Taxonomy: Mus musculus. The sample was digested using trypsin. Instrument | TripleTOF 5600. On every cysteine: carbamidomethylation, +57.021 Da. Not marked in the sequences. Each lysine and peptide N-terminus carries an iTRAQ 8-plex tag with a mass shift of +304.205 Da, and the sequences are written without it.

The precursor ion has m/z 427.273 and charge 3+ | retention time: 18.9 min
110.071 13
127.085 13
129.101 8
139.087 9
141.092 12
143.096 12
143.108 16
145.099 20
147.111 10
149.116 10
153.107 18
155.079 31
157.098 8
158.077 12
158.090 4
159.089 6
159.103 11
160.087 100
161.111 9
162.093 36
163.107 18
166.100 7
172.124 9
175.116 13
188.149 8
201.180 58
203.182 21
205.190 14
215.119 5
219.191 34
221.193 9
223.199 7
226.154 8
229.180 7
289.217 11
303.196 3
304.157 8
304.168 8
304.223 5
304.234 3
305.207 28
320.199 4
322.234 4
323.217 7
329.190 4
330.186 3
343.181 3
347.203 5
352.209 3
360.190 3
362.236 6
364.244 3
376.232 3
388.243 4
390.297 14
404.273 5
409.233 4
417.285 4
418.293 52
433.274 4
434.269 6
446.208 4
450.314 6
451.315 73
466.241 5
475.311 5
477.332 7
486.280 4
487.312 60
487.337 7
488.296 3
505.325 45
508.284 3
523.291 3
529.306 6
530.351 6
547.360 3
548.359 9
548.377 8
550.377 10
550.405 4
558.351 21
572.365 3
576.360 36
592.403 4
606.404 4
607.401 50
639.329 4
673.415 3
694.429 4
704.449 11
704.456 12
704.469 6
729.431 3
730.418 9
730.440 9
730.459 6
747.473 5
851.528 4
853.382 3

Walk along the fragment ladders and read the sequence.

At charge 3+, a precursor m/z of 427.273 gives a neutral mass of 1278.797 Da.

y ions: C-terminus first, starting mass water plus a proton (19.018):
y1 451.315: +432.297 = K(+304.21)
y2 550.377: +99.062 = V
y3 607.401: +57.024 = G
y4 704.456: +97.055 = P
Gap from the last y ion to MH+: 575.35 = a gap, perhaps D + R, after taking off the terminal +304.21

b ladder as read from the N-terminus, with a proton (1.007) as the base:
b1 418.293: +417.286 = L/I with the terminal +304.21
b2 505.325: +87.032 = S
b3 576.360: +71.035 = A
b4 673.415: +97.055 = P
b5 730.440: +57.025 = G
The whole peptide (MH+ - H2O) lies 531.35 above the last b ion, matching a gap, perhaps K(+304.21) + V

The peptide ISAPGVK is the match, with a theoretical mass of 1278.812 Da. The ladders do not distinguish L from I.

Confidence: 98%
Labelled peaks: {"y5^2": 388.243, "a1": 390.297, "b1": 418.293, "y1": 451.315, "a2": 477.332, "b2-18": 487.312, "b2": 505.325, "a3": 548.359, "y2": 550.377, "b3-18": 558.351, "b3": 576.360, "y3": 607.401, "b4": 673.415, "y4": 704.456, "b5": 730.440}